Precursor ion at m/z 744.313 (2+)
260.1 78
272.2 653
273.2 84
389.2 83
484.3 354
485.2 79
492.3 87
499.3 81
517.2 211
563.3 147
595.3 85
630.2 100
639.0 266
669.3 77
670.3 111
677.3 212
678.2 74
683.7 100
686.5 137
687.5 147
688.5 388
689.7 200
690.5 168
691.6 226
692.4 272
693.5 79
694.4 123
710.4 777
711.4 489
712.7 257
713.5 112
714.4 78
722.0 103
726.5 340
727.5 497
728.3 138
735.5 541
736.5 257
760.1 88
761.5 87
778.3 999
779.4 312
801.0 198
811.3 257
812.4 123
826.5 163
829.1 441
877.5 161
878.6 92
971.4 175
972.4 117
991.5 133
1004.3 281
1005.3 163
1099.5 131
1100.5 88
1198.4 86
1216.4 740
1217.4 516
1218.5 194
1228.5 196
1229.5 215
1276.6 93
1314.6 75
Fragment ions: [(260.1, "b2"), (272.2, "y2"), (389.2, "b3"), (484.3, "y4"), (485.2, "y4 isotope"), (499.3, "b4-H2O"), (517.2, "b4"), (595.3, "y5-H2O"), (677.3, "b5"), (678.2, "b5 isotope"), (692.4, "y6-H2O"), (693.5, "y6-H2O isotope"), (710.4, "y6"), (735.5, "prec-H2O 2+"), (778.3, "b6"), (779.4, "b6 isotope"), (811.3, "y7"), (812.4, "y7 isotope"), (971.4, "y8"), (972.4, "y8 isotope"), (1004.3, "b8"), (1005.3, "b8 isotope"), (1099.5, "y9"), (1100.5, "y9 isotope"), (1198.4, "b10-H2O"), (1216.4, "b10"), (1217.4, "b10 isotope"), (1228.5, "y10")]
Best match: C[+57.0215]VEQC[+57.0215]TPEPDPR (0.99)
Modifications: carbamidomethylation on C1 and carbamidomethylation on C5; Formula: C59H94N18O23S2; Bonds covered: 7 of 11; Precursor neutral mass: 1486.611 Da

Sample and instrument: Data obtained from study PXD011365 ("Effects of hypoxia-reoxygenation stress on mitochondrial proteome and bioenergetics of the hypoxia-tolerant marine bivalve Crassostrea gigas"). Source species: Magallana gigas. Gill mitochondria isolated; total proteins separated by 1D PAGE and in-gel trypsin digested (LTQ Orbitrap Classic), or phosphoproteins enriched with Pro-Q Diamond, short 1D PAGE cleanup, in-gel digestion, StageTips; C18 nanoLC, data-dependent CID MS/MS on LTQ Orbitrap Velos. Recorded for this sample: material: gill mitochondria; extract: phosphoprotein-enriched mitochondrial proteins. Protease used: trypsin. How were the ions fragmented? By CID. MS2 resolution: low (0.5 m/z tolerance).